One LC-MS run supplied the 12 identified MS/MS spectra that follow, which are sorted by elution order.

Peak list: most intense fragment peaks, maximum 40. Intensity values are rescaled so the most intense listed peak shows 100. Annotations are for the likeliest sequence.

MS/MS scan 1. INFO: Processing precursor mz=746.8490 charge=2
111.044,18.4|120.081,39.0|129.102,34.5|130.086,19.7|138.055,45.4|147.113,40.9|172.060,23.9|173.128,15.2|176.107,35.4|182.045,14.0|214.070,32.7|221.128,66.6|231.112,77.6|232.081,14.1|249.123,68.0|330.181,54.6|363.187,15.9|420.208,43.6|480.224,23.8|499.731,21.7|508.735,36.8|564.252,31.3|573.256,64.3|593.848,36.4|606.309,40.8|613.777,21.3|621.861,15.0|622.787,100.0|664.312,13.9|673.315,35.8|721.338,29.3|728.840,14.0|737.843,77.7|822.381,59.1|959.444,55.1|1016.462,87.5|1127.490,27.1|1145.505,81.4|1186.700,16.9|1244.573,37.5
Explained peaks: 147.113 = y_1 | 363.187 = y_3 | 420.208 = y_4 | 606.309 = y_6 | 721.338 = y_7 | 822.381 = y_8 | 959.444 = y_9 | 480.224 = y_9^2+ | 1016.462 = y_10 | 508.735 = y_10^2+ | 1145.505 = y_11 | 573.256 = y_11^2+ | 1244.573 = y_12 | 622.787 = y_12^2+ | 673.315 = y_13^2+ | 249.123 = b_2 | 129.102 = y_1-H2O | 130.086 = y_1-NH3 | 499.731 = y_10-H2O^2+ | 1127.490 = y_11-H2O | 564.252 = y_11-H2O^2+ | 664.312 = y_13-H2O^2+ | 231.112 = b_2-H2O | 330.181 = b_3-H2O | 221.128 = a_2 | 737.843 = precursor-H2O^2+ | 120.081 = imm(F)
Best candidate: FTVEGHTDSVGSEK (0.99)

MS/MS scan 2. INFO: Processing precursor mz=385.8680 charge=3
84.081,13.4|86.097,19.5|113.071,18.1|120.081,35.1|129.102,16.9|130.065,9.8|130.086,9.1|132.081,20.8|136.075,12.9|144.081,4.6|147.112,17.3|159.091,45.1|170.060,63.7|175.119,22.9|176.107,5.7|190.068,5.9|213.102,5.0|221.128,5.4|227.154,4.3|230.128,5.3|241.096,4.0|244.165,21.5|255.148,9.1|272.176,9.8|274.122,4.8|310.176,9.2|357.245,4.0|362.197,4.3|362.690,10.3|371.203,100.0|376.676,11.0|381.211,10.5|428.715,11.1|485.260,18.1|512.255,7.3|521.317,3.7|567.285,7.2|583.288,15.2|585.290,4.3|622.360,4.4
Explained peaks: 175.119 = y_1 | 371.203 = y_6^2+ | 428.715 = y_7^2+ | 485.260 = y_8^2+ | 512.255 = b_4 | 362.197 = y_6-H2O^2+ | 362.690 = y_6-NH3^2+ | 272.176 = a_2 | 567.285 = int PTRPD | 86.097 = imm(L/I) | 159.091 = imm(W)
Best candidate: WIDPTRPDR (0.99)

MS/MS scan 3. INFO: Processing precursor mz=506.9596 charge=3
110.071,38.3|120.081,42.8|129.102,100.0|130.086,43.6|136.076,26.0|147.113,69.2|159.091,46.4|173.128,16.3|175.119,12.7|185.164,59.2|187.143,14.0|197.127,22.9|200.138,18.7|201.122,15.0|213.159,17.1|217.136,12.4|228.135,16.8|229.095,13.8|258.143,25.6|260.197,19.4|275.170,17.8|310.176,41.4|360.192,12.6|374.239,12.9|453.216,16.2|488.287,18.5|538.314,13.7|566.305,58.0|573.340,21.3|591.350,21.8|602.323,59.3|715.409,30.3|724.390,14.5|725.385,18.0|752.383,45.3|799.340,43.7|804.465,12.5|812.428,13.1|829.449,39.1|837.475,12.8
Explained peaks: 147.113 = y_1 | 275.170 = y_2 | 374.239 = y_3 | 488.287 = y_4 | 602.323 = y_5 | 715.409 = y_6 | 829.449 = y_7 | 591.350 = b_5 | 804.465 = b_7 | 129.102 = y_1-H2O | 130.086 = y_1-NH3 | 258.143 = y_2-NH3 | 812.428 = y_7-NH3 | 360.192 = b_3-NH3 | 573.340 = b_5-H2O | 120.081 = imm(F)
Best candidate: FKTLTVNLNNVQK (0.99)

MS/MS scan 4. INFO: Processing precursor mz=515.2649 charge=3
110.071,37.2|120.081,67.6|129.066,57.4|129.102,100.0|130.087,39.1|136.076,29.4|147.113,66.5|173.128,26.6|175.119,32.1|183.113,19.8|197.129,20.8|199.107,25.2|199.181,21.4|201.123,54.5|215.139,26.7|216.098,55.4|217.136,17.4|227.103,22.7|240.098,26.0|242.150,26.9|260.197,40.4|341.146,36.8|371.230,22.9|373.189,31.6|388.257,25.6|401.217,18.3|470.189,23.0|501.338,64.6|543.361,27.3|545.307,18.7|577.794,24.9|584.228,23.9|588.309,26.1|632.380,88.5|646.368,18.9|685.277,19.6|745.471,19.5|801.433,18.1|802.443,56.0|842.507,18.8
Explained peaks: 147.113 = y_1 | 260.197 = y_2 | 388.257 = y_3 | 501.338 = y_4 | 632.380 = y_5 | 745.471 = y_6 | 216.098 = b_2 | 685.277 = b_6 | 129.102 = y_1-H2O | 130.087 = y_1-NH3 | 371.230 = y_3-NH3 | 341.146 = int NPE | 373.189 = int MIQ | 470.189 = int PENE | 584.228 = int PENEN
Best candidate: TNPENENIMIQLK (0.99)

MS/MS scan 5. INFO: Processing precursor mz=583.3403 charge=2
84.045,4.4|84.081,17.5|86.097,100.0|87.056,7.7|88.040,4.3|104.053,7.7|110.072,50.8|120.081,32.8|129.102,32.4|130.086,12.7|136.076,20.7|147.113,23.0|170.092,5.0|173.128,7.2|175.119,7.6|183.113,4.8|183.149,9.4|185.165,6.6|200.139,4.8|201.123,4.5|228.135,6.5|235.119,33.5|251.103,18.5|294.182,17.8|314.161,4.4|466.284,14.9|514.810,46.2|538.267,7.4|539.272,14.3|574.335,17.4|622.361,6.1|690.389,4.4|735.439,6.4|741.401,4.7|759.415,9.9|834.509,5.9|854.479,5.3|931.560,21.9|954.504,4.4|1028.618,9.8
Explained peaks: 147.113 = y_1 | 294.182 = y_2 | 834.509 = y_7 | 931.560 = y_8 | 466.284 = y_8^2+ | 1028.618 = y_9 | 514.810 = y_9^2+ | 235.119 = b_2 | 759.415 = b_7 | 129.102 = y_1-H2O | 130.086 = y_1-NH3 | 314.161 = b_3-H2O | 741.401 = b_7-H2O | 574.335 = precursor-H2O^2+ | 173.128 = int SL-CO | 183.113 = int SL-H2O | 200.139 = int IN-CO | 201.123 = int SL | 228.135 = int IN | 84.081 = imm(K-NH3) | 86.097 = imm(L/I) | 87.056 = imm(N) | 110.072 = imm(H) | 120.081 = imm(F)
Best candidate: HPPSLINIFK (0.99)

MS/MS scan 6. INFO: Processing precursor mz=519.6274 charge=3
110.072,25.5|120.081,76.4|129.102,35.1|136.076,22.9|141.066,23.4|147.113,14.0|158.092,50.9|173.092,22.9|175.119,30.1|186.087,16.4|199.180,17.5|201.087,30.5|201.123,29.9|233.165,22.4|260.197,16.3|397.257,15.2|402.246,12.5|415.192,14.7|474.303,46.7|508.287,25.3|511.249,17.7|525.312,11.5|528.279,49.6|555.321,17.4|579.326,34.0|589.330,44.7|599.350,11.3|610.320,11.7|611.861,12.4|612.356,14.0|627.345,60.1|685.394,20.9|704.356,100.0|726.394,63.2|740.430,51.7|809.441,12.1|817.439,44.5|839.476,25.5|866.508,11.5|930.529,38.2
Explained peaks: 175.119 = y_1 | 474.303 = y_4 | 589.330 = y_5 | 704.356 = y_6 | 817.439 = y_7 | 930.529 = y_8 | 415.192 = b_4 | 528.279 = b_5 | 627.345 = b_6 | 740.430 = b_7 | 158.092 = y_1-NH3 | 511.249 = b_5-NH3 | 610.320 = b_6-NH3 | 599.350 = a_6 | 201.123 = int SI
Best candidate: KGDNLVIIDDSIVR (0.99)

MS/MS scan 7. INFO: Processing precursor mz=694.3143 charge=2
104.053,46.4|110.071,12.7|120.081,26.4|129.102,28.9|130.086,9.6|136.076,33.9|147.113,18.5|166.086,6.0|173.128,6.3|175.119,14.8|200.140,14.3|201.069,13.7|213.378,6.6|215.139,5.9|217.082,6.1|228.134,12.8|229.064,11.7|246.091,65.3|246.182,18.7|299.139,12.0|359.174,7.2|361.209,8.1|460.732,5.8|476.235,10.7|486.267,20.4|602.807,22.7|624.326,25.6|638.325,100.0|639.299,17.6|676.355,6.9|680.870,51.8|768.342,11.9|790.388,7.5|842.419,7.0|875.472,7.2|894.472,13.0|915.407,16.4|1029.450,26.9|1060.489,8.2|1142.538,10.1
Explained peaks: 147.113 = y_1 | 246.182 = y_2 | 361.209 = y_3 | 476.235 = y_4 | 639.299 = y_5 | 768.342 = y_6 | 915.407 = y_7 | 1029.450 = y_8 | 1142.538 = y_9 | 246.091 = b_2 | 359.174 = b_3 | 129.102 = y_1-H2O | 130.086 = y_1-NH3 | 229.064 = b_2-NH3 | 200.140 = int NI-CO | 228.134 = int NI | 104.053 = imm(M) | 120.081 = imm(F) | 136.076 = imm(Y)
Best candidate: MNINFEYDDVK (0.99)

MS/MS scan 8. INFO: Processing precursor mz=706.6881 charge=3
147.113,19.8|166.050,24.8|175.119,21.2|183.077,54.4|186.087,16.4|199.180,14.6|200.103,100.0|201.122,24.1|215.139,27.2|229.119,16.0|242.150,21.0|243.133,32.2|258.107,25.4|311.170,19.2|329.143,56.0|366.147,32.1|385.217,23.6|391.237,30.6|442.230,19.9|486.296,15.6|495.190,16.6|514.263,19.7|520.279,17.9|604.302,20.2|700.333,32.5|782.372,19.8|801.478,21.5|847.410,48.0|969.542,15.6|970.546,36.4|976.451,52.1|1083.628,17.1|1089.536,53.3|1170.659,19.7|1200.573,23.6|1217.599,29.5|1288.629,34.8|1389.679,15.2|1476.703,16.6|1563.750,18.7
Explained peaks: 147.113 = y_1 | 385.217 = y_3 | 514.263 = y_4 | 700.333 = y_5 | 847.410 = y_6 | 976.451 = y_7 | 1089.536 = y_8 | 1217.599 = y_9 | 1288.629 = y_10 | 1389.679 = y_11 | 1476.703 = y_12 | 1563.750 = y_13 | 782.372 = y_13^2+ | 200.103 = b_2 | 329.143 = b_3 | 442.230 = b_4 | 1200.573 = y_9-NH3 | 183.077 = b_2-NH3 | 201.122 = int LS | 215.139 = int EL-CO | 242.150 = int QL | 243.133 = int EL | 258.107 = int QE
Best candidate: AQELLSSTAQLEFWETHK (0.99)

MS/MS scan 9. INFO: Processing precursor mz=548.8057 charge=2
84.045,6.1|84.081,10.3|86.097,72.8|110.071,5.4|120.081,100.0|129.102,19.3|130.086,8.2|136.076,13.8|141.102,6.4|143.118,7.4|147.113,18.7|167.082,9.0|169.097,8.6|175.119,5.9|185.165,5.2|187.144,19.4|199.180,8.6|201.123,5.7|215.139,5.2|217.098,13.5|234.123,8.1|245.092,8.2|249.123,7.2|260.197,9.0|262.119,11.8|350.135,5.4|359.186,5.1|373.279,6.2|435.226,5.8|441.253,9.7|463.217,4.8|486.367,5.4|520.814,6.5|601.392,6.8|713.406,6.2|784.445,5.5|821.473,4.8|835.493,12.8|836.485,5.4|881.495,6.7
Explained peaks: 147.113 = y_1 | 260.197 = y_2 | 373.279 = y_3 | 486.367 = y_4 | 601.392 = y_5 | 835.493 = y_7 | 262.119 = b_2 | 129.102 = y_1-H2O | 130.086 = y_1-NH3 | 245.092 = b_2-NH3 | 234.123 = a_2 | 350.135 = int SFD | 463.217 = int SFDI | 84.081 = imm(K-NH3) | 86.097 = imm(L/I) | 120.081 = imm(F)
Best candidate: FNSFDILIK (0.99)

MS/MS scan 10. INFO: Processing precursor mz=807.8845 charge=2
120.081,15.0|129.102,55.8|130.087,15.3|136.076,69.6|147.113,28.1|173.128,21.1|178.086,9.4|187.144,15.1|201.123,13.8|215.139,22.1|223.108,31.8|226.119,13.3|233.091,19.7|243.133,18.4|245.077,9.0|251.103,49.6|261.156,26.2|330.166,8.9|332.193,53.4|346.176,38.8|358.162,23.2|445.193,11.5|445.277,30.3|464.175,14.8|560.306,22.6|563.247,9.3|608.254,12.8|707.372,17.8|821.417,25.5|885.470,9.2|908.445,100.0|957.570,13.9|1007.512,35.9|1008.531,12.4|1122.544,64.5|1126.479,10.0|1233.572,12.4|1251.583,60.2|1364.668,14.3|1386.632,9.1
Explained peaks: 147.113 = y_1 | 261.156 = y_2 | 332.193 = y_3 | 445.277 = y_4 | 560.306 = y_5 | 707.372 = y_6 | 821.417 = y_7 | 908.445 = y_8 | 1007.512 = y_9 | 1122.544 = y_10 | 1251.583 = y_11 | 1364.668 = y_12 | 251.103 = b_2 | 608.254 = b_5 | 129.102 = y_1-H2O | 130.087 = y_1-NH3 | 1233.572 = y_11-H2O | 233.091 = b_2-H2O | 346.176 = b_3-H2O | 223.108 = a_2 | 173.128 = int SI-CO | 201.123 = int SI | 215.139 = int IE-CO | 243.133 = int IE | 245.077 = int ED | 330.166 = int SIE | 358.162 = int IED | 445.193 = int SIED | 464.175 = int SNFD | 120.081 = imm(F) | 136.076 = imm(Y)
Best candidate: YSIEDVSNFDIANK (0.99)

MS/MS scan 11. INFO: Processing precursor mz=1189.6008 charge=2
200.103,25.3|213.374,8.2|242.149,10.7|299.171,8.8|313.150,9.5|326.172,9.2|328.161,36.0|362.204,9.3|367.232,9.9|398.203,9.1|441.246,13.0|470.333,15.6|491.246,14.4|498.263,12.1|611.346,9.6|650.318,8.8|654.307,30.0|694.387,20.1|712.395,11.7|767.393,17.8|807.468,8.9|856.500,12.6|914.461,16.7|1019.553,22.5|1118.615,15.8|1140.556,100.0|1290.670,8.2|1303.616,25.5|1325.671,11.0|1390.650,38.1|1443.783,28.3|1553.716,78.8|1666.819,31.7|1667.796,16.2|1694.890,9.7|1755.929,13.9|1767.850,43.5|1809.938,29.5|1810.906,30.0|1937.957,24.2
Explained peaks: 362.204 = y_3 | 491.246 = y_4 | 654.307 = y_5 | 767.393 = y_6 | 914.461 = y_7 | 1140.556 = y_9 | 1303.616 = y_10 | 1390.650 = y_11 | 1553.716 = y_12 | 1767.850 = y_14 | 1937.957 = y_16 | 200.103 = b_2 | 328.161 = b_3 | 441.246 = b_4 | 498.263 = b_5 | 611.346 = b_6 | 712.395 = b_7 | 694.387 = b_7-H2O | 807.468 = b_8-H2O | 242.149 = int QL | 299.171 = int QLG | 650.318 = int PEFLY
Best candidate: AQQLGLTIYSYPEFLYEQSK (0.99)

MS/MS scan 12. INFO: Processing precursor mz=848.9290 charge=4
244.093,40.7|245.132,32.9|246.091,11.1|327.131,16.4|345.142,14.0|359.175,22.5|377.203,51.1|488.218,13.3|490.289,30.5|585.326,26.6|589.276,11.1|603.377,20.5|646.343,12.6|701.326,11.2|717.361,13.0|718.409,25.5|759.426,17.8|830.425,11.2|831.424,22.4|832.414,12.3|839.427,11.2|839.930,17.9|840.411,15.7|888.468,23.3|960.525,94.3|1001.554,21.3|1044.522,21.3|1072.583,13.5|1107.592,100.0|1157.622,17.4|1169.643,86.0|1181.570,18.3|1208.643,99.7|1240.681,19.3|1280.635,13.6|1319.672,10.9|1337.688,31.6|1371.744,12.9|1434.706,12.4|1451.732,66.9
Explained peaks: 646.343 = y_5 | 759.426 = y_6 | 888.468 = y_7 | 1001.554 = y_8 | 1072.583 = y_9 | 1169.643 = y_10 | 585.326 = y_10^2+ | 1240.681 = y_11 | 1181.570 = b_12 | 1280.635 = b_13
Best candidate: GIAQVFADHGANVAFTYSSSEAPALELEQELK (0.90)

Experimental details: This sample is of Maribacter sp. MAR_2009_72 origin. Experimental condition: strain: MAR_2009_72 (DSM 29384); material: cells; medium: HaHa_100V with 0.3 g/L casamino acids; treatment: galactose; dose: 2 g/L; time: harvest at OD600 0.25. Cleaved with trypsin. Tandem mass spectra were obtained on Q Exactive HF by means of HCD fragmentation.